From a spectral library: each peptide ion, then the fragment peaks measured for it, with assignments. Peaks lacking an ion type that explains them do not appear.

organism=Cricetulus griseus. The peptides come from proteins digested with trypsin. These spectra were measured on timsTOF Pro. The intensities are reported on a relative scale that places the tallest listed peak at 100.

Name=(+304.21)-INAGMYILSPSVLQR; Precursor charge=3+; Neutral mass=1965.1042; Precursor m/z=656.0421
	136.0760/100 "Y immonium"
	158.0930/7 "y1-NH3"
	305.2110/11 "whole tag"
	418.2980/10 "b1"
	532.3360/15 "b2"
	602.3590/12 "y5"
	603.3730/7 "b3"
	660.3950/72 "b4"
	699.4130/43 "y6"
	763.4410/15 "a5"
	786.4450/42 "y7"
	791.4350/55 "b5"
	899.5290/30 "y8"
	954.4990/27 "b6"
Confidence in the match: very high

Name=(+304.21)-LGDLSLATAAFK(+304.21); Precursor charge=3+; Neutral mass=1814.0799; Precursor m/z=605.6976
	120.0820/62 "F immonium"
	418.2990/19 "b1"
	451.3200/33 "y1"
	475.3150/11 "b2"
	590.3440/100 "b3"
	598.3850/42 "y2"
	669.4230/21 "y3"
	703.4290/56 "b4"
	740.4630/14 "y4"
	762.4670/14 "a5"
	772.4480/79 "b5-H2O"
	790.4610/91 "b5"
	841.5130/8 "y5"
	903.5470/12 "b6"
	1322.7520/8 "y10-H2O"
Confidence in the match: very high

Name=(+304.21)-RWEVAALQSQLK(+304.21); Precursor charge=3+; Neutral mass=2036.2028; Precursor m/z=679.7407
	451.3180/51 "y1"
	564.4010/40 "y2"
	675.4340/18 "y3-NH3"
	692.4600/23 "y3"
	759.4120/25 "b3-NH3"
	776.4360/22 "b3"
	779.4910/51 "y4"
	929.5090/17 "b5-NH3"
	946.5390/24 "b5"
	989.5820/51 "a6"
	1017.5750/100 "b6"
	1102.6600/52 "a7"
	1130.6610/49 "b7"
	1230.7170/21 "a8"
	1258.7070/54 "b8"
	1456.7910/21 "b10-NH3"
	1473.8190/22 "b10"
	2037.2061/60 "prec"
Confidence in the match: very high